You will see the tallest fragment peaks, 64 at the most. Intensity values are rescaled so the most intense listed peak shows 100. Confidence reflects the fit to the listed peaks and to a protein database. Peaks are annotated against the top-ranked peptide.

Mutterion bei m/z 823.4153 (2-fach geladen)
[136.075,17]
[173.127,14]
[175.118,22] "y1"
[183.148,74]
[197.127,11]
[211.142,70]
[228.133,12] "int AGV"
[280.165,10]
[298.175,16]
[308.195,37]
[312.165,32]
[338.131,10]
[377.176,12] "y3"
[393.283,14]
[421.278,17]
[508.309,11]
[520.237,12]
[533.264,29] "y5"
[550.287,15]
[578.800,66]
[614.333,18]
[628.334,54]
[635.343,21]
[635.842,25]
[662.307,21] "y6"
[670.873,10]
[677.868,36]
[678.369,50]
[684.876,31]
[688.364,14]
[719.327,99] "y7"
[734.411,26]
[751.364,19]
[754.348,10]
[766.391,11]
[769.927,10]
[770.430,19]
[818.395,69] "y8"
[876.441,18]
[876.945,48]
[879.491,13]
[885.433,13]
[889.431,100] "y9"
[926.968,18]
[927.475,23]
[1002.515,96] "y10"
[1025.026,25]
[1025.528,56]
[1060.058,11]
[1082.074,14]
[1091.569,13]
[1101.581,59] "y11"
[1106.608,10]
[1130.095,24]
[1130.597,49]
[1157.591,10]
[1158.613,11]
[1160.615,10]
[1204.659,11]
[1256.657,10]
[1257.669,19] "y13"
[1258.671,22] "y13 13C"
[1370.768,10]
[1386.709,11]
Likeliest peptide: MEGAGVVIAVGEGVSDR, probability 99%
Mods: none | Elemental formula: C68H116N20O25S | Monoisotopic mass: 1644.8141 Da | Protein: Synaptic vesicle membrane protein VAT-1 homolog (VAT1, Q99536) | Species: Homo sapiens | Specificity: one end was not made by the enzyme | Order not fixed by the main ion series: M1-A4, G5-V6, G13-V14, S15-D16

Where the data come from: Species of origin: Homo sapiens. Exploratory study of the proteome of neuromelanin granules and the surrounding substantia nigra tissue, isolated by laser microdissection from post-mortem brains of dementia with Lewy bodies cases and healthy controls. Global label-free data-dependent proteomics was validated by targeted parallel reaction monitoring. Digestion: trypsin. Instrument = Orbitrap Fusion Lumos; fragmentation = HCD.